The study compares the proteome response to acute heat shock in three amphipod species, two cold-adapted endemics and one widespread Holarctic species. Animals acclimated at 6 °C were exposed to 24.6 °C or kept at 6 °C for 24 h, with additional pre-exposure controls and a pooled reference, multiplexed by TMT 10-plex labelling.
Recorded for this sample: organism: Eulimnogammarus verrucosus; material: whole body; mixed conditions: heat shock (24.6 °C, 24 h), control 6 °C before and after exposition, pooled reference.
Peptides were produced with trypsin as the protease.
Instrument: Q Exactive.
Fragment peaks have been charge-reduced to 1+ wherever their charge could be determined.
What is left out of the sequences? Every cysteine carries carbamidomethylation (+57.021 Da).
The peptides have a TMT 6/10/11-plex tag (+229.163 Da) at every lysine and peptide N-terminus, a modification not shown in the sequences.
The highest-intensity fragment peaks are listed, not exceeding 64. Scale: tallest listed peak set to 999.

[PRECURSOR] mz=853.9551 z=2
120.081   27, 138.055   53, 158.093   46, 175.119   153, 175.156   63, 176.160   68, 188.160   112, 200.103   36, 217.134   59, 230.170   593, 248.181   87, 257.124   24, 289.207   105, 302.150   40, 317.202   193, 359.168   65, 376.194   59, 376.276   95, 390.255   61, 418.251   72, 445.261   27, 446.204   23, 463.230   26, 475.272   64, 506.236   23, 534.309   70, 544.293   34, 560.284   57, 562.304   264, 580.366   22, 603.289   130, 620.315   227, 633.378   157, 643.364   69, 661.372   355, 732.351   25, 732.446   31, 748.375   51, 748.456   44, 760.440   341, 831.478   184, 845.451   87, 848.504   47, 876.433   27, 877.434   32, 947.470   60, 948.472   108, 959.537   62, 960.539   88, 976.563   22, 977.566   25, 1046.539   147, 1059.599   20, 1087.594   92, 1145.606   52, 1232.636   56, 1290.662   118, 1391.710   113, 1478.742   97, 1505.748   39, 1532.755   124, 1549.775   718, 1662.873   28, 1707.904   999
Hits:
1) STGSVVAQQPFGGSR, firm
Modified residues: only the fixed ones | Chemical formula: C70[13C]4H120N21[15N]O24 | Precursor error: +0.4 ppm | Matched intensity: 54% | Backbone bonds with an ion: 11 of 14 | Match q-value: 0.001 | Measured neutral mass: 1705.896 Da | Residues whose order the peaks leave open: P10-F11, G12-S14
Marked peaks: 120.08: imm. F, 158.09: y1-NH3, 175.12: y1, 200.10: AQ internal, 230.17: cleaved tag, 257.12: QQ internal, 289.21: a1, 302.15: PFG internal, 317.20: b1, 359.17: y4-NH3, 376.19: y4, 390.26: a2, 418.25: b2, 446.20: PFGGS internal, 475.27: b3, 506.24: y5-NH3, 534.31: a4, 544.29: b4-H2O, 562.30: b4, 603.29: y6-NH3, 620.32: y6, 633.38: a5, 643.36: b5-H2O, 661.37: b5, 732.45: a6, 748.38: y7, 760.44: b6, 831.48: b7, 876.43: y8, 947.47: y9, 959.54: b8, 1046.54: y10, 1059.60: a9, 1087.59: b9, 1145.61: y11, 1232.64: y12